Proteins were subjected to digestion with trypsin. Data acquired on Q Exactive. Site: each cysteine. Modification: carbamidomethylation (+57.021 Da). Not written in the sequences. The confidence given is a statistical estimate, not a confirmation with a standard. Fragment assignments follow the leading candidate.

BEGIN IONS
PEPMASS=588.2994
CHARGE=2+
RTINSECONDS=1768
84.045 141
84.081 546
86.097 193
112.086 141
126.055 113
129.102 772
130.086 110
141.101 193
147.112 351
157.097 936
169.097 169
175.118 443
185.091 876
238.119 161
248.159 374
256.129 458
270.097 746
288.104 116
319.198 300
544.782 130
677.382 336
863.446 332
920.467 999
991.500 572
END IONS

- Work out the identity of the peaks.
  imm E-H2O = 84.05 | imm K-NH3 = 84.08 | y_1-H2O = 129.10 | y_1-NH3 = 130.09 | internal PA-CO = 141.10 | y_1 = 147.11 | a_2 = 157.10 | internal PA = 169.10 | b_2 = 185.09 | b_3-H2O = 238.12 | y_2 = 248.16 | b_3 = 256.13 | y_3 = 319.20 | y_12(2+) = 544.78 | y_7 = 677.38 | y_9 = 863.45 | y_10 = 920.47 | y_11 = 991.50

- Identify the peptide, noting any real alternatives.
  SPAGGESATVATK
Probability: 0.99